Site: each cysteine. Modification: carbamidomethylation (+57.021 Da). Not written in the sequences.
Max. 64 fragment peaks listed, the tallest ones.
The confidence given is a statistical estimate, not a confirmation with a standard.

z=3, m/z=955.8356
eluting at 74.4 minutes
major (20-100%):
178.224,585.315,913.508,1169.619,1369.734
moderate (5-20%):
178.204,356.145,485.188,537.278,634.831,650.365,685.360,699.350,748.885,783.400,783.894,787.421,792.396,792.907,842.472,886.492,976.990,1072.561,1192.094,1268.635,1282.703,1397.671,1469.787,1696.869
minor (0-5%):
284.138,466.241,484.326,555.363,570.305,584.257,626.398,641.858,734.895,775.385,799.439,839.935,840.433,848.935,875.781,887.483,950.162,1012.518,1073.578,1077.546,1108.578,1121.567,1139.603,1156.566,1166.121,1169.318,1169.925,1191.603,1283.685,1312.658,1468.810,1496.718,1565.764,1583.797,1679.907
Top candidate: KLK[GG]AASEAPEEEVSLPWVHLAYQR (0.90); alternatively K[GG]LKAASEAPEEEVSLPWVHLAYQR (0.10)
Calculated mass: 2864.4821 Da
Intensity explained: 84%
Backbone bonds with an ion: 18 of 23
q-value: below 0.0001
Protein match: E3 ubiquitin-protein ligase RNF213 (RNF213, Q63HN8)
Protein positions: 3797-3820
Protein's organism: Homo sapiens
Observed mass: 2864.485 Da
Annotation (best match): 284.138 (int. PW), 356.145 (int. PEE), 466.241 (y3), 484.326 (b3), 485.188 (int. PEEE), 537.278 (y4), 555.363 (b4), 570.305 (b10 2+), 584.257 (int. PEEEV), 585.315 (y9 2+), 626.398 (b5), 634.831 (b11 2+), 641.858 (y10 2+), 650.365 (y5), 685.360 (y11 2+), 699.350 (b12 2+), 734.895 (y12 2+), 748.885 (b13 2+), 783.400 (b14-H2O 2+), 783.894 (b14-NH3 2+), 787.421 (y6), 792.396 (b14 2+), 799.439 (y13 2+), 839.935 (b15-H2O 2+), 840.433 (b15-NH3 2+), 842.472 (b7), 848.935 (b15 2+), 886.492 (y7), 913.508 (b8), 950.162 (parent-NH3 3+), 976.990 (y16 2+), 1012.518 (y17 2+), 1072.561 (y8), 1108.578 (b19 2+), 1139.603 (b10), 1169.619 (y9), 1191.603 (y21 2+), 1192.094 (y21 2+ M+1), 1268.635 (b11), 1282.703 (y10), 1312.658 (y22 2+), 1369.734 (y11), 1397.671 (b12), 1468.810 (y12), 1565.764 (b14-H2O), 1583.797 (b14), 1696.869 (b15)

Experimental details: Taxon: Homo sapiens. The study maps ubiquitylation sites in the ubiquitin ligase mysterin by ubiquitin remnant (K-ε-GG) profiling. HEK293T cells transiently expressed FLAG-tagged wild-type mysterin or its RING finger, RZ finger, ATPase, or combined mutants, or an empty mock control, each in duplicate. Proteolysis: trypsin. The instrument was Orbitrap Fusion Lumos, and the fragmentation method was HCD.